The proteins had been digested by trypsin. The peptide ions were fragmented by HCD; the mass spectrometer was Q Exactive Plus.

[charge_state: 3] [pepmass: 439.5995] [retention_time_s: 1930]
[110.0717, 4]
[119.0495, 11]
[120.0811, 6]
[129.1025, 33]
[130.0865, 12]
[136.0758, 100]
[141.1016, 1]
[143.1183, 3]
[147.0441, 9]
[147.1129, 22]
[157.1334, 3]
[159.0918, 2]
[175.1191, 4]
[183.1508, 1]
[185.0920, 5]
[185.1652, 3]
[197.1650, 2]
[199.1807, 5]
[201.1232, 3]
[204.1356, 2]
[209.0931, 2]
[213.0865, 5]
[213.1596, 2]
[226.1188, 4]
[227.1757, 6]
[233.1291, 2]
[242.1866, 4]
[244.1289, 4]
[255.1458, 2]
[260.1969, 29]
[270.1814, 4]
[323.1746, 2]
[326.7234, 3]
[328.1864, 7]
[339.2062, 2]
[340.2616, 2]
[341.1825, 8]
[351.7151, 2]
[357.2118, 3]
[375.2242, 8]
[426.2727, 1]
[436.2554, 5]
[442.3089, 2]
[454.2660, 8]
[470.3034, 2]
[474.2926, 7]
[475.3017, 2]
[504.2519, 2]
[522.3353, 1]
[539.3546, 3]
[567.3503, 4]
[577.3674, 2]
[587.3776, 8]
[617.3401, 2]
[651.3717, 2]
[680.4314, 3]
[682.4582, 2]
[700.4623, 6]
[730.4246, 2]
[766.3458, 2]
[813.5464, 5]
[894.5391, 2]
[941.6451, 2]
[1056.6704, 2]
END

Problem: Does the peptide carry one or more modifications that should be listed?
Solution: The answer is no.

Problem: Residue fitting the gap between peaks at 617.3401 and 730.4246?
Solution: The two peaks differ by 113.0845; this matches leucine or isoleucine (L/I), residue mass 113.0841.

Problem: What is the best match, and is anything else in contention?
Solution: YPDKLLLVDLK, probability 99%

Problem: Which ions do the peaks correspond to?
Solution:
| m/z | ion |
|---|---|
| 136.0758 | imm(Y) |
| 129.1025 | y1-H2O |
| 260.1969 | y2 |
| 147.1129 | y1 |
| 130.0865 | y1-NH3 |
| 587.3776 | y5 |
| 375.2242 | y3 |
| 454.2660 | int(PDKL) |
| 341.1825 | int(PDK) |
| 474.2926 | y4 |
| 328.1864 | int(LVD) |
| 700.4623 | y6 |
| 227.1757 | int(LL) |
| 185.0920 | int(PD-CO) |
| 213.0865 | int(PD) |
| 199.1807 | int(LL-CO) |
| 813.5464 | y7 |
| 567.3503 | int(PDKLL) |
| 244.1289 | int(DK) |
| 242.1866 | y2-H2O |
| 357.2118 | y3-H2O |
| 185.1652 | int(LV-CO) |
| 680.4314 | int(PDKLLL) |
| 1056.6704 | y9 |
| 213.1596 | int(LV) |
| 233.1291 | a2 |
| 941.6451 | y8 |
| 617.3401 | b5 |
| 682.4582 | y6-H2O |
| 504.2519 | b4 |
| 340.2616 | int(LLL) |
| 577.3674 | y10++ |
| 730.4246 | b6 |

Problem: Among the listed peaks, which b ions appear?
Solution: b4, b5 and b6.

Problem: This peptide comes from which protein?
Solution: 3-hexulose-6-phosphate synthase (A1353_18835, A0A177M5T5, Methylomonas methanica), residues 54 to 64 (shared; other genes: 4).

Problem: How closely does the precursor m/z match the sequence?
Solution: A theoretical m/z of 439.5990 puts the error at +1.2 ppm.